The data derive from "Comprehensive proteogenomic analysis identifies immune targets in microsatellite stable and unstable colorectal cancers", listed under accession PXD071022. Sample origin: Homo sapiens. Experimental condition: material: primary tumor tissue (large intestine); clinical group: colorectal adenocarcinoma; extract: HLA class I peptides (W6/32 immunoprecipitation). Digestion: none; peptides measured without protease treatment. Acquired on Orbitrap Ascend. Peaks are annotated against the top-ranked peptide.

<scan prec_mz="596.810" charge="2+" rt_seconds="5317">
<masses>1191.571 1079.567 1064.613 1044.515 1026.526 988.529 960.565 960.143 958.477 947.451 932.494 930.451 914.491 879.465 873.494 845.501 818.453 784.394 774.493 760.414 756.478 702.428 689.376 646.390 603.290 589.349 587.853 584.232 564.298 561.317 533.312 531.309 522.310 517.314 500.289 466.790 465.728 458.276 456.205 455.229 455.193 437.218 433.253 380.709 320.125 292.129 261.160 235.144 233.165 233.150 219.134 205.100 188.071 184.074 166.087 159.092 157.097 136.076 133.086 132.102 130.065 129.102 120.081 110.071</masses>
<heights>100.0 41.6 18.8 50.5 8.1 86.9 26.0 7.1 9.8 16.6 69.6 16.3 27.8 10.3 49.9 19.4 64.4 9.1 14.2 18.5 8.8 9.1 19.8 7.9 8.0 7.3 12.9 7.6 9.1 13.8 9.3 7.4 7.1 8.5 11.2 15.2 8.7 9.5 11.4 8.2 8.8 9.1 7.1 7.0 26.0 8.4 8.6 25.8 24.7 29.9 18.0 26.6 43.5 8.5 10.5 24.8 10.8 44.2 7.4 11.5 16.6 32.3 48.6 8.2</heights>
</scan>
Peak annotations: 205.10 = y1 +W, 320.13 = y2 +D, 433.25 = b3 +RYL, 561.32 = b4 +Q, 689.38 = b5 +Q, 760.41 = b6 +A, 380.71 = b6++, 873.49 = b7 +L, 988.53 = b8 +D, 845.50 = a7, 136.08 = Y immonium, 159.09 = W immonium
Proposed peptide: RYLQQALDW (prob. 0.99)
Chemical formula: C55H81N15O15
Calculated mass: 1191.6037 Da
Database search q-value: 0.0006
Source protein: Galactoside alpha-(1,2)-fucosyltransferase 2 (FUT2, Q10981)
Protein's organism: Homo sapiens
Residues whose order the peaks leave open: R1-L3